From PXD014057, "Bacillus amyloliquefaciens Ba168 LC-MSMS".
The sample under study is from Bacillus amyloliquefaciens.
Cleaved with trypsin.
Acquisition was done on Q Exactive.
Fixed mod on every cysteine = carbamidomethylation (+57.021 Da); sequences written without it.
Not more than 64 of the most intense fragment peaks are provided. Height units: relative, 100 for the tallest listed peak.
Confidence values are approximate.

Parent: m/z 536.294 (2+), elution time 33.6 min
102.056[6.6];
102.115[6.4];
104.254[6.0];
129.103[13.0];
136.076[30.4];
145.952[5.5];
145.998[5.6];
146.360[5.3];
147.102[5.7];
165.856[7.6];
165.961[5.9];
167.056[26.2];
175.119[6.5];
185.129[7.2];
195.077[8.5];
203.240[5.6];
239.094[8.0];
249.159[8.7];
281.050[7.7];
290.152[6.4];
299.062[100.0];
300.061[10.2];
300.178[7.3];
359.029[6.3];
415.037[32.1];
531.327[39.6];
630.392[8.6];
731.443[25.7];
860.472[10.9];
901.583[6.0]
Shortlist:
#1 NPETVATAIR (99%)
Formula: C45H78N14O16; Monoisotopic mass: 1070.5720 Da; Matched intensity: 25%; Observed mass: 1070.573 Da; Order not shown by the fragments: N1-P2, A6-I9
Ions assigned: Imm-E (102.056), y1 (175.119), b2-NH3 (195.077), y5 (531.327), y6 (630.392), y7 (731.443), y8 (860.472)